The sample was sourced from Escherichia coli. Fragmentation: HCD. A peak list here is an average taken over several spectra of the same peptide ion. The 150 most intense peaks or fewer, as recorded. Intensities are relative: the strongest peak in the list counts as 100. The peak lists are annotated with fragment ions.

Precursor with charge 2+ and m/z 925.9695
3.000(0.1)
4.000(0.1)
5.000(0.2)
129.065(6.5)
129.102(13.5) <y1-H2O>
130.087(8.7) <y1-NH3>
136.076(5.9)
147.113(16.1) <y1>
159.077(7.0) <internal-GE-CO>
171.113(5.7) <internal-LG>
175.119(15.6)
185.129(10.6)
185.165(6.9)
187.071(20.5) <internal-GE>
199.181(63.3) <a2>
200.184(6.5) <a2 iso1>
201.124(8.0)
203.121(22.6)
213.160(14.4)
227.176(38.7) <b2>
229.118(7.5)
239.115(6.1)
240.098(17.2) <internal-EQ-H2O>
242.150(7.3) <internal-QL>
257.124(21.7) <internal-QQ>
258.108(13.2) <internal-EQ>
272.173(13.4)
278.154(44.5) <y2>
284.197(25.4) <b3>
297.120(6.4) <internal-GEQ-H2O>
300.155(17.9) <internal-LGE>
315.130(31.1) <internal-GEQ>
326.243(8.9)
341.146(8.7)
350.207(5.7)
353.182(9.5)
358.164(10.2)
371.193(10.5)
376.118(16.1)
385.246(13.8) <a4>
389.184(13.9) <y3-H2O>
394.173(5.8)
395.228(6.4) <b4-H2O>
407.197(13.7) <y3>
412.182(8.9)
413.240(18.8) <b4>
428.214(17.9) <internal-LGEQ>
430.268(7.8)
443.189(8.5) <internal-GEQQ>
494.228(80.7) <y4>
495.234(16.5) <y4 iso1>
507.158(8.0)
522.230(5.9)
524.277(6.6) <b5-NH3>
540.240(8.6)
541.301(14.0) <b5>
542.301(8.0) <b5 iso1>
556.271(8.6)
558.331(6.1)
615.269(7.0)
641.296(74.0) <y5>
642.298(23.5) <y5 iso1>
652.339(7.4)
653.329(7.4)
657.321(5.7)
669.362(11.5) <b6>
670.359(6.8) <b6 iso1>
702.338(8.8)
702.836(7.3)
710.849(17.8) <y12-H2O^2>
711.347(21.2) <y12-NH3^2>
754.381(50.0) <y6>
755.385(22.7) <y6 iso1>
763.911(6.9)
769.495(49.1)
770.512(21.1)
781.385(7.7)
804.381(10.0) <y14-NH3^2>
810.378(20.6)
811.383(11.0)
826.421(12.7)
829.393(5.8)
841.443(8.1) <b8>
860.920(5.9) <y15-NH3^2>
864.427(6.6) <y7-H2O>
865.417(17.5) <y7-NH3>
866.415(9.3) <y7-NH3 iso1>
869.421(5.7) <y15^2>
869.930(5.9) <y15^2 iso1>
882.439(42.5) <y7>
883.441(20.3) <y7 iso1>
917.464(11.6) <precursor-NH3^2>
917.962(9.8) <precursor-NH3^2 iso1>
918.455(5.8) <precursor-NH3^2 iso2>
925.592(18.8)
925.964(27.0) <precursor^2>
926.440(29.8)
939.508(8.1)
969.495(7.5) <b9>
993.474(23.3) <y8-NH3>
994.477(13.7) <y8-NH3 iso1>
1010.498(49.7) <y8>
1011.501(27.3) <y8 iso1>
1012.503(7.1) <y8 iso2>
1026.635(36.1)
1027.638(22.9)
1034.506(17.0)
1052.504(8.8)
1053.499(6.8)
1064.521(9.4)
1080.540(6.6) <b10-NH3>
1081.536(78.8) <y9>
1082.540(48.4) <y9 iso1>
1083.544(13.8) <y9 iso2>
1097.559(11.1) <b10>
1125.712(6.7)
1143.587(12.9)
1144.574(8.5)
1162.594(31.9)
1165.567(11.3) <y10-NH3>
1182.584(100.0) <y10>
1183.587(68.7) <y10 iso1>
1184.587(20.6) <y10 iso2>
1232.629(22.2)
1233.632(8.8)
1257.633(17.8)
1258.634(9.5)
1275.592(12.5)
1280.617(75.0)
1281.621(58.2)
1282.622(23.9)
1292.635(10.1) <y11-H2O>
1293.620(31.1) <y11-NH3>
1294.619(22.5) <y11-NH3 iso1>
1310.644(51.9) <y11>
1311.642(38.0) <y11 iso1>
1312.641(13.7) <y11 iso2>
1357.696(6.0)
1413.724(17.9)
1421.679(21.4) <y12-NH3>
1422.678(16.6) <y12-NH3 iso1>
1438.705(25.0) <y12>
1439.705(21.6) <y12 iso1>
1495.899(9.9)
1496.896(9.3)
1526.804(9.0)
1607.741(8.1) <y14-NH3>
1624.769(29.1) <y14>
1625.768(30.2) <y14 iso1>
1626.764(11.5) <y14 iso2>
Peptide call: LLGEQQTAQQLFSEMK
Estimated probability: 0.99
Explained intensity: 66%
Bond coverage: 15 of 15
Protein's organism: Escherichia coli
Residues the ladder does not order: none